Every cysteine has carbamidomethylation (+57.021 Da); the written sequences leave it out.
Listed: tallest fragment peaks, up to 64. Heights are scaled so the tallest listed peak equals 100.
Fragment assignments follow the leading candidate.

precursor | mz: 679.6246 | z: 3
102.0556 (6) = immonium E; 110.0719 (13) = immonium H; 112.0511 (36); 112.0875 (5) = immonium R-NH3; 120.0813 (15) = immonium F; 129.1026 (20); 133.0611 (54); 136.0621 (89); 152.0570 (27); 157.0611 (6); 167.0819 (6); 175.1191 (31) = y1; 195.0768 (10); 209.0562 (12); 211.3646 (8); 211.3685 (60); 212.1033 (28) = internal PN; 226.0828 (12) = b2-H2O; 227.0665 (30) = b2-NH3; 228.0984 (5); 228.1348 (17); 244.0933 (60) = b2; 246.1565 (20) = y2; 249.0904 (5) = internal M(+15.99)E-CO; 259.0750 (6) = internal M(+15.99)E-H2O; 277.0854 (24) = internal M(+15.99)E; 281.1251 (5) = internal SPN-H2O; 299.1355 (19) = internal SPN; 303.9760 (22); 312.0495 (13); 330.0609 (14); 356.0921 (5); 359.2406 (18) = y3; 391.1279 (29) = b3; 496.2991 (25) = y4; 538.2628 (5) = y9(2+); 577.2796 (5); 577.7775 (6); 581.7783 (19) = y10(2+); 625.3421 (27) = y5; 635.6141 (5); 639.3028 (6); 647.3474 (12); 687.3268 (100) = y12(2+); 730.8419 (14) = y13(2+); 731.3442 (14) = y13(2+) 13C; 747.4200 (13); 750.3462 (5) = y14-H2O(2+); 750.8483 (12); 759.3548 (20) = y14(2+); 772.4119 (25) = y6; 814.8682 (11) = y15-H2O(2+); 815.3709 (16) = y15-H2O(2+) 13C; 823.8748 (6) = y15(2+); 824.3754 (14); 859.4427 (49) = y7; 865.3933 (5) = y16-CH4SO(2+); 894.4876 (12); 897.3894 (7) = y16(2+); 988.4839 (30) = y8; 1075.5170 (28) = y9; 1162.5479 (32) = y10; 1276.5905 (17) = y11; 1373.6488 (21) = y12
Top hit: DQM(+15.99)EGSPNSSESFEHIAR [firm, 99%]
Formula: C82H125N25O34S | Precursor error: -1.1 ppm | Cleavages seen: 16 of 17 | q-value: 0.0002 | Protein match: Protein PRRC2C (Prrc2c, Q3TLH4) | Protein positions: 750-767 | Taxon: Mus musculus | Order taken from the database: D1-Q2

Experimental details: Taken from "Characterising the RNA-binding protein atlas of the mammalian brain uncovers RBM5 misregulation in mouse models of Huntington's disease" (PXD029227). Source species: Mus musculus. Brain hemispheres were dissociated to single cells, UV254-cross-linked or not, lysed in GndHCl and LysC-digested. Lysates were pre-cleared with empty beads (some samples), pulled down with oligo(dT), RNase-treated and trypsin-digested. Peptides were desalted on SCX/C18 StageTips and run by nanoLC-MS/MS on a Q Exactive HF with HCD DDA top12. Sample conditions: material: brain hemisphere dissociated cells; genotype: wild type (R6/2 littermate); treatment: UV cross-linked (254 nm); extract: oligo(dT) pull-down of RNA-bound peptides; method: Q Exactive HF, C18 nanoLC, DDA. The peptides result from digestion with trypsin. Fragmentation technique: HCD.